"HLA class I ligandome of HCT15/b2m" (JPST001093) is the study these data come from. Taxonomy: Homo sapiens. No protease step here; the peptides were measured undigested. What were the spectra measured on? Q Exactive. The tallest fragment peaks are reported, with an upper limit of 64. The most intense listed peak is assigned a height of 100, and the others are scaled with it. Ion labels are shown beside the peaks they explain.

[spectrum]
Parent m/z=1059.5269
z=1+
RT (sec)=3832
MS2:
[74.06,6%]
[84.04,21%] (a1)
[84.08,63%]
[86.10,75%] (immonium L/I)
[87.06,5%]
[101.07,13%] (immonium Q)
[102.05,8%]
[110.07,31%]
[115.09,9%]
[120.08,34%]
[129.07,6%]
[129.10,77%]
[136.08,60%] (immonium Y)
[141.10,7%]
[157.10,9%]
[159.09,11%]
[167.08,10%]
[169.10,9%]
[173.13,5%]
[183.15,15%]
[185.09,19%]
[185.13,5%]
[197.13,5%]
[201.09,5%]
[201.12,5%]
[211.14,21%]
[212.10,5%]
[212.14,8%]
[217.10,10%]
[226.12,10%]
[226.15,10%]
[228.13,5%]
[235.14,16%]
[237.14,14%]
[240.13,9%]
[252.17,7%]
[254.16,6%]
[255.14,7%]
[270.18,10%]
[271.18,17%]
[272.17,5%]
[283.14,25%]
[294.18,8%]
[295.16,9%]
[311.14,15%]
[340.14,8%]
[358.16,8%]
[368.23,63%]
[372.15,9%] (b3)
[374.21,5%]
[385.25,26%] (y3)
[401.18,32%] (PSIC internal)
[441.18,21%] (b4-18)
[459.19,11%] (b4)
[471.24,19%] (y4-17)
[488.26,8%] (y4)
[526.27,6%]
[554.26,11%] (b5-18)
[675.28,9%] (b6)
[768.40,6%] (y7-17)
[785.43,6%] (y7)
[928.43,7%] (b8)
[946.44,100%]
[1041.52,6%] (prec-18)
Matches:
1. (pyro)-QYPSICPRL	99%
Precursor mass error: -2.2 ppm; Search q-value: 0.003; Precursor neutral mass: 1058.520 Da; Residues whose order the peaks leave open: Q1-Y2, P7-R8